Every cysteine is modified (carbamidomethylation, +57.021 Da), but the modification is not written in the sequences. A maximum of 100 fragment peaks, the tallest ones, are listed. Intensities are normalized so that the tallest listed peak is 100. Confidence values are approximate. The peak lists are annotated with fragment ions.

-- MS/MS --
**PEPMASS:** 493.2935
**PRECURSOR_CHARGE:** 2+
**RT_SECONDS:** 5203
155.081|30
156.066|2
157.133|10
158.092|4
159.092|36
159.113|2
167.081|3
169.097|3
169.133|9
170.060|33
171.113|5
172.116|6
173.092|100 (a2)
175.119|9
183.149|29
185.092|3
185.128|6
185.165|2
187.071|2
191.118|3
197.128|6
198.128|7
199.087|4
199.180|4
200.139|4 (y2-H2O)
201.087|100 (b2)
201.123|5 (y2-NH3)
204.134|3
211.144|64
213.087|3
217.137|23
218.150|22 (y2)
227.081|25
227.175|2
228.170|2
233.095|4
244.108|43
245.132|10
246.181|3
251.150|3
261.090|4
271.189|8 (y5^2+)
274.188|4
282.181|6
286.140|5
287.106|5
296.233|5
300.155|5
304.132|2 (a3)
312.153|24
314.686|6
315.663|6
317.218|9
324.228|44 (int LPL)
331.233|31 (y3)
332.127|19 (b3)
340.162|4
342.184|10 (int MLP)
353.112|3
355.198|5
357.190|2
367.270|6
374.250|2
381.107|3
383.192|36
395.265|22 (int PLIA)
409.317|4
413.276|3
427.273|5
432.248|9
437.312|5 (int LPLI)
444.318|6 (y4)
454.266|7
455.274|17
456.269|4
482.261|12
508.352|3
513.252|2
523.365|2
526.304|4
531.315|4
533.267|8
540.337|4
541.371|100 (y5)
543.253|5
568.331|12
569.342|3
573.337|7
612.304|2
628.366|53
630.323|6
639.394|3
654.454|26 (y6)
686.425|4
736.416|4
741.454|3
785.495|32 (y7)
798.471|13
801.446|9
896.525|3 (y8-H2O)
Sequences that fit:
  AEMLPLIAK - 90%
PTMs: none
Calculated monoisotopic mass: 984.5678 Da
Explained intensity: 42%
Backbone bonds with an ion: 6 of 8
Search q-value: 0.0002
Protein match: Taurine ABC transporter, periplasmic taurine-binding protein (tauA, Q5LVM6)
Position in protein: 255-263
Taxon: Ruegeria pomeroyi
Measured neutral mass: 984.572 Da
Residues the ladder does not order: A1-E2, A8-K9
Probably co-isolated: WGIPVDAVK (2+, m/z 492.78): 244.11: b2 | 246.18: y2 | 317.22: y3 | 357.19: b3 | 432.25: y4 | 531.32: y5 | 628.37: y6 | 741.45: y7 | 798.47: y8

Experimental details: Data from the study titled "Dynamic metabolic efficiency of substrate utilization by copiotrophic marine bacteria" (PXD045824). Organisms in this study: Alteromonas macleodii and Ruegeria pomeroyi DSS-3. Sample conditions: strain: DSS-3; material: cells; medium: glucose + acetate. Proteins were proteolysed with trypsin. Measurements were performed with Orbitrap Fusion as the instrument.